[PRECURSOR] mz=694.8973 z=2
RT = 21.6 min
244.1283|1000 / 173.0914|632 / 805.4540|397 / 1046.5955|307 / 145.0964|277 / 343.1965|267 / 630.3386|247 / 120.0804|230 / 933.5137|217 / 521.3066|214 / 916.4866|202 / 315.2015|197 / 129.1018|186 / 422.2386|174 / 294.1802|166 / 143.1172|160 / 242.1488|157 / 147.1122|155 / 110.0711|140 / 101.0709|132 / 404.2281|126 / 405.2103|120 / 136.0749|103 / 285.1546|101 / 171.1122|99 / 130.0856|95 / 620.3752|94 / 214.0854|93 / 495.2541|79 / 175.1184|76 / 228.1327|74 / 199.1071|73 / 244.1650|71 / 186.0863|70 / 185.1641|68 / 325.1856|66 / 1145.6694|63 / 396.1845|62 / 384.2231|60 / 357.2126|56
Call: TAAVLQGQVVQFK (prob. 99%)
Elemental formula: C63H105N17O18 | Mass error: -1.7 ppm | Explained intensity: 85% | Bonds covered: 10 of 12 | Protein: Lipoamide acyltransferase component of branched-chain alpha-keto acid dehydrogenase complex, mitochondrial (Dbt, P53395) | Order taken from the database: T1-A2, G7-Q8
Peak identities:
244.1283|1000 [b3] / 173.0914|632 [b2] / 805.4540|397 [y7] / 1046.5955|307 [y9] / 145.0964|277 [a2] / 343.1965|267 [b4] / 630.3386|247 [?] / 120.0804|230 [Imm-F] / 933.5137|217 [y8] / 521.3066|214 [y4] / 916.4866|202 [y8-NH3] / 315.2015|197 [a4] / 129.1018|186 [y1-H2O] / 422.2386|174 [y3] / 294.1802|166 [y2] / 143.1172|160 [int AV-CO] / 242.1488|157 [int LQ] / 147.1122|155 [y1] / 110.0711|140 [?] / 101.0709|132 [Imm-Q] / 404.2281|126 [y3-H2O] / 405.2103|120 [y3-NH3] / 136.0749|103 [?] / 285.1546|101 [int GQV] / 171.1122|99 [int AV] / 130.0856|95 [y1-NH3] / 620.3752|94 [y5] / 214.0854|93 [?] / 495.2541|79 [?] / 175.1184|76 [?] / 228.1327|74 [int QV] / 199.1071|73 [?] / 244.1650|71 [?] / 186.0863|70 [int QG] / 185.1641|68 [?] / 325.1856|66 [b4-H2O] / 1145.6694|63 [y10] / 396.1845|62 [?] / 384.2231|60 [int GQVV] / 357.2126|56 [?]

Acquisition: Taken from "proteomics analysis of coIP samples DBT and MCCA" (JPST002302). Material from Mus musculus was analysed. Sample conditions: treatment: anti-DBT antibody pull-down. Digestion protease: trypsin. MS2 spectra: HCD, acquired on Q Exactive.